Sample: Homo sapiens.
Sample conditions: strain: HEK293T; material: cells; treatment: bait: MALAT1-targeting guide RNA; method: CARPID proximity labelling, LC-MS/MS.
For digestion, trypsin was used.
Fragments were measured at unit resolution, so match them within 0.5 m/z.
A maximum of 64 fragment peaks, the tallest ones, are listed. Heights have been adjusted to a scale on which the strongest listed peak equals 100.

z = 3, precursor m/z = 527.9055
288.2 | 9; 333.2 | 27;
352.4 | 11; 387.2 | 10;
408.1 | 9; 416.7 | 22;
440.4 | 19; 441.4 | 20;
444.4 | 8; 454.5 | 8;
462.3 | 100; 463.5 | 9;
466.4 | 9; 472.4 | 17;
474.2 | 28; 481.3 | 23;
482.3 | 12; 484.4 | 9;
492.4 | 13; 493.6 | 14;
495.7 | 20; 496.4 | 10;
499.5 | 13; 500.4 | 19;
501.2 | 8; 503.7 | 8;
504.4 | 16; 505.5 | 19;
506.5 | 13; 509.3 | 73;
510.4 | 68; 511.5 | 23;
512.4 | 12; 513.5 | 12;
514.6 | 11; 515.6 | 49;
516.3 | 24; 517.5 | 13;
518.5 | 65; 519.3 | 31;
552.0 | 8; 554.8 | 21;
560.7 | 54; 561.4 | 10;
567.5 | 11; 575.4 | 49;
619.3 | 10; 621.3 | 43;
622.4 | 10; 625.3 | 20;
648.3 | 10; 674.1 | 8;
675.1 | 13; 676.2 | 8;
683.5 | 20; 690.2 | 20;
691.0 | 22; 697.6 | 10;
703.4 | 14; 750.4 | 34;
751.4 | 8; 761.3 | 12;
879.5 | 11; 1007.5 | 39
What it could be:
- SEQEFQ(deam)EQLESAR	0.98
Chemical formula: C65H100N18O28 | Calculated monoisotopic mass: 1580.6954 Da | Precursor error: -0.5 ppm | Explained intensity: 44% | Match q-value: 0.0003 | Taxon: Homo sapiens | Order not fixed by the main ion series: S1-E2, S11-R13
Fragment matches:
mz,ion
462.3,y4+
560.7,b9++
575.4,y5+
621.3,b5+
1007.5,b8+
750.4,b6+
474.2,b4+
333.2,y3+
481.3,y8++
416.7,y7++
554.8,y9++
683.5,y11++
625.3,b10++
440.4,b7++
504.4,b8++
703.4,y6+
352.4,y6++
879.5,b7+
622.4,b5+ 13C
619.3,y10++
552.0,b9-H2O++
751.4,b6+ 13C
444.4,y4-H2O+